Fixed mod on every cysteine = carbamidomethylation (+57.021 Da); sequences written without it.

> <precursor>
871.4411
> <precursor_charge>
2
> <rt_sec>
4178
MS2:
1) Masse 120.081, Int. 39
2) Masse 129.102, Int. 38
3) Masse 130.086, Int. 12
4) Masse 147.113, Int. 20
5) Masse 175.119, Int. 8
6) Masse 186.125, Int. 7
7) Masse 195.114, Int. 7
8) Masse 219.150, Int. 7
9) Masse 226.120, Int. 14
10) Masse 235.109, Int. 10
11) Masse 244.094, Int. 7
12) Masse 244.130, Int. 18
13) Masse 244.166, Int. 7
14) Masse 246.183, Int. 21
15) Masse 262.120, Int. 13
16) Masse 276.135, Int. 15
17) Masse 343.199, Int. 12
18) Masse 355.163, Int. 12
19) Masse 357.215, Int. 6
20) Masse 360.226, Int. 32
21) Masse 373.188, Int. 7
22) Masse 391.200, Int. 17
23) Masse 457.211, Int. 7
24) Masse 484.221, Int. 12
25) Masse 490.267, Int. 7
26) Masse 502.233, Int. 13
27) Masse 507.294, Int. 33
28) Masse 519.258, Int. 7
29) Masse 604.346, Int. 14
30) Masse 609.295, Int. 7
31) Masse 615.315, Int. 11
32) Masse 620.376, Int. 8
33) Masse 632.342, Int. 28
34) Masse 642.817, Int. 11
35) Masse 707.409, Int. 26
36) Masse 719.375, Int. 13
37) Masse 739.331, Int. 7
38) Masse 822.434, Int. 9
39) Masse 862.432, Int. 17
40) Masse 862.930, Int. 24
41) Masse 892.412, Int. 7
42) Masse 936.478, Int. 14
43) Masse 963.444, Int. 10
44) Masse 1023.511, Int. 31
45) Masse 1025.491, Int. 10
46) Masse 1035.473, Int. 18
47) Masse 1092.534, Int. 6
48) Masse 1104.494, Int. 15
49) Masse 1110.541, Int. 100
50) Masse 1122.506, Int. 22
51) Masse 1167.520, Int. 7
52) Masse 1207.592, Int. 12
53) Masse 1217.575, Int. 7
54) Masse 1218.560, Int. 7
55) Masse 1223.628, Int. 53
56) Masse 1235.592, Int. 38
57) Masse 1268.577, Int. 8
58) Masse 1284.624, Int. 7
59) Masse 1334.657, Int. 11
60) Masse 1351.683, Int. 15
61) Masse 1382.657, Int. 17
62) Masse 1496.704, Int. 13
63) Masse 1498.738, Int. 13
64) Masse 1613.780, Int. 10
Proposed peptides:
1. KDFQLSSNDSLFNVK 0.99
Modified residues: none; Calculated mass: 1740.8683 Da; Precursor error: -0.4 ppm; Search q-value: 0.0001; Protein: Uncharacterized protein (KIW84_057316, A0A9D5ANP0); Location: 381-395; Species: Pisum sativum; Residues the ladder does not order: none
Explained peaks:
147.11	y1 +K
246.18	y2 +V
360.23	y3 +N
507.29	y4 +F
620.38	y5 +L
707.41	y6 +S
822.43	y7 +D
936.48	y8 +N
1023.51	y9 +S
1110.54	y10 +S
1223.63	y11 +L
1351.68	y12 +Q
1498.74	y13 +F
1613.78	y14 +D
244.13	b2 +KD
391.20	b3 +F
519.26	b4 +Q
632.34	b5 +L
719.38	b6 +S
1035.47	b9 +SND
1122.51	b10 +S
1235.59	b11 +L
1382.66	b12 +F
1496.70	b13 +N
129.10	y1-H2O
130.09	y1-NH3
343.20	y3-NH3
490.27	y4-NH3
1092.53	y10-H2O
1334.66	y12-NH3
226.12	b2-H2O
373.19	b3-H2O
502.23	b4-NH3
615.32	b5-NH3
1104.49	b10-H2O
1217.58	b11-H2O
1218.56	b11-NH3
609.30	b11-H2O 2+
604.35	a5
1207.59	a11
862.43	parent-H2O 2+
862.93	parent-NH3 2+
262.12	internal FN
276.14	internal FQ
120.08	immonium F

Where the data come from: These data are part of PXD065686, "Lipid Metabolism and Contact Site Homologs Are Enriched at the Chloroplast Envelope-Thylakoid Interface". Sample species: Lathyrus oleraceus. The sample: material: chloroplast membrane fraction; extract: sucrose gradient membrane fraction, in-gel tryptic digest. Proteolysis was carried out with trypsin. The peptides were measured on Orbitrap Eclipse.